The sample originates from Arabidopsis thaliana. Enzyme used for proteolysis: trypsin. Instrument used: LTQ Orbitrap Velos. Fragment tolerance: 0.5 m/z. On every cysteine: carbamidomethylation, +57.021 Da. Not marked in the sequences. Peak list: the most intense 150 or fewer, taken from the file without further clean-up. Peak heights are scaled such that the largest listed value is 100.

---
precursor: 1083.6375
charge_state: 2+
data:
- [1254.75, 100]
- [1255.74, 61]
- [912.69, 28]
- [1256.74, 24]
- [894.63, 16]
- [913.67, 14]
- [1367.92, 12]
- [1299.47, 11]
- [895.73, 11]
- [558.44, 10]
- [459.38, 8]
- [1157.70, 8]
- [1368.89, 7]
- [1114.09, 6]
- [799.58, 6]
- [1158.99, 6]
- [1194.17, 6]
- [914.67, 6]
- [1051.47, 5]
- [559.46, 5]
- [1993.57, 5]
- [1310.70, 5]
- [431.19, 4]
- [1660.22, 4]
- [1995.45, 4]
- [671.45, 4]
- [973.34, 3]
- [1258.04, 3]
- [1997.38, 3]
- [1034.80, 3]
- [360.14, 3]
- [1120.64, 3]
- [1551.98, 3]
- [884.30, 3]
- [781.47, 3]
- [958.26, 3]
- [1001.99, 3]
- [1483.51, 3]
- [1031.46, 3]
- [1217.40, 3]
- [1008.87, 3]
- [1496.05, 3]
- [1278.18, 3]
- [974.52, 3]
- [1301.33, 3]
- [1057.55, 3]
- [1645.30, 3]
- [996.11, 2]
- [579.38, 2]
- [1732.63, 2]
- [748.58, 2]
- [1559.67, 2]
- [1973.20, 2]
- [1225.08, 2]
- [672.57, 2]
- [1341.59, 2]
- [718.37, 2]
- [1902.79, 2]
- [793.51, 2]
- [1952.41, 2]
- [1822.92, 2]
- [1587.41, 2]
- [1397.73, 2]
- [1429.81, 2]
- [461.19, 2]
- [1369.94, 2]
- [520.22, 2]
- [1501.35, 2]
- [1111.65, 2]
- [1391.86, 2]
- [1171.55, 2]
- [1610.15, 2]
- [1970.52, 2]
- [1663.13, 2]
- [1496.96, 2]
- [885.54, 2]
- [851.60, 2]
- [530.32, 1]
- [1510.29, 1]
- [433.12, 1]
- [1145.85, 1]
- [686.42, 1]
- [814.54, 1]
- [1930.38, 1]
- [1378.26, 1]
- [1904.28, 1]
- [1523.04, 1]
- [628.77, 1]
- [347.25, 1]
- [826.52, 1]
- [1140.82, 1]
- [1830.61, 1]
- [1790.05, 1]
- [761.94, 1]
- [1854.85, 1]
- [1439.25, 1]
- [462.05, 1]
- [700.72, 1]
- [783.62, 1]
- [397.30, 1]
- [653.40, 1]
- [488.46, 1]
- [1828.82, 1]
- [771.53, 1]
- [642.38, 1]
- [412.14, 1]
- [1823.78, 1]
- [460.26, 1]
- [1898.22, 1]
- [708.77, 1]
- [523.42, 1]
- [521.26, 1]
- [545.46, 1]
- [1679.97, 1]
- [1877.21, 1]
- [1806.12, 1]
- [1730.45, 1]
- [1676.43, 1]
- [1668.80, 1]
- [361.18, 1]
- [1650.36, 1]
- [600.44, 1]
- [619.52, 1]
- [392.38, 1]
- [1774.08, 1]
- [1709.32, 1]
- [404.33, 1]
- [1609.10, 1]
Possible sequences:
1. (+26)-LYGVVLKLPPPAVPVTASYR, 0.90
PTMs: an acetaldehyde adduct on the N-terminus; Monoisotopic mass: 2165.2612 Da; Precursor mass error: -0.4 ppm; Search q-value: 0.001; Observed mass: 2165.260 Da
Explained peaks: b3 = 360.14; b3 iso1 = 361.18; b4 = 459.38; b4 iso1 = 460.26; b5 = 558.44; b6 = 671.45; b6 iso1 = 672.57; y14 2+ = 748.58; b7-H2O = 781.47; b7 = 799.58; b8-H2O = 894.63; b8 = 912.69; b8 iso1 = 913.67; y11 = 1157.70; y12 = 1254.75; y12 iso1 = 1255.74; y13 = 1367.92; y13 iso1 = 1368.89; y14 = 1496.05; y14 iso1 = 1496.96; b15-H2O = 1551.98